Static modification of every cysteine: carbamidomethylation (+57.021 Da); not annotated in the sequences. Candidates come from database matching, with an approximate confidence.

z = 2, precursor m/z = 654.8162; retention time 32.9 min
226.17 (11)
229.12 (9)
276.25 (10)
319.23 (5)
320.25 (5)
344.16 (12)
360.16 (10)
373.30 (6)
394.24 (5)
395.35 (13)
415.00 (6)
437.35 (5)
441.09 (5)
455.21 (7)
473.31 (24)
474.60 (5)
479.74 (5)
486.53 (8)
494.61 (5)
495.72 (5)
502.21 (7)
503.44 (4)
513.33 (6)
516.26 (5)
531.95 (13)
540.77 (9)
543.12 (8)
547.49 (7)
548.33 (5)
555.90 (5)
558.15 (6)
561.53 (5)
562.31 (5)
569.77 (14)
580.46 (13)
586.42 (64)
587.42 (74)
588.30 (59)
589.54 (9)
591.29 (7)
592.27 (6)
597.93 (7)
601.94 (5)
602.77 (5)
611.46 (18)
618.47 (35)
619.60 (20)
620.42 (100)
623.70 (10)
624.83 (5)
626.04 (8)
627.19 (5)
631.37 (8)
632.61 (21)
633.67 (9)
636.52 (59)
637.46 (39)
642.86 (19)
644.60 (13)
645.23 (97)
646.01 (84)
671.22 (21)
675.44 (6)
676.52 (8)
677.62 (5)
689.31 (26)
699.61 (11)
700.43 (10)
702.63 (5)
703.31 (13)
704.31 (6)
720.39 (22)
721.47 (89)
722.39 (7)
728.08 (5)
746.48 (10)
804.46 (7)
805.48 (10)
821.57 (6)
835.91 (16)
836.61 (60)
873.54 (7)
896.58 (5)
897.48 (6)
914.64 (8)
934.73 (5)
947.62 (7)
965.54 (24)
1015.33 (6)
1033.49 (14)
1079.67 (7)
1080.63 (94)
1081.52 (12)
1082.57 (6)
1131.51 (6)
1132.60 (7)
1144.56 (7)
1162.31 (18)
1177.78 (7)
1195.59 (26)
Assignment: IDDEDTPQLEK(+6), very strong, 99%
Modified residues: a heavy SILAC label on K11
Formula: C48[13C]6H87N13O24
Calculated monoisotopic mass: 1307.6188 Da
Error: -0.7 ppm
Matched intensity: 33%
Bond coverage: 7 of 10
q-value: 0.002
Protein: DNA polymerase delta catalytic subunit (POL3, P15436)
Organism: Saccharomyces cerevisiae
Observed mass: 1307.618 Da
Residues whose order the peaks leave open: P7-Q8, L9-K11
Peak annotations: 395.35 [y3] | 620.42 [y5] | 721.47 [y6] | 836.61 [y7] | 965.54 [y8] | 1080.63 [y9] | 540.77 [y9^2] | 1195.59 [y10] | 229.12 [b2] | 344.16 [b3] | 473.31 [b4] | 689.31 [b6] | 947.62 [y8-18] | 531.95 [y9-18^2] | 455.21 [b4-18] | 671.22 [b6-18] | 897.48 [b8-17] | 722.39 [y6 M+1] | 1081.52 [y9 M+1]

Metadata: Taxon: Saccharomyces cerevisiae. Sample conditions: material: mother cells; treatment: alpha-factor synchronization; time: one cell cycle after G1 release; fraction: fraction 1. Proteolytic enzyme: trypsin. MS instrument: LTQ Orbitrap. Fragments were measured at unit resolution, so match them within 0.5 m/z.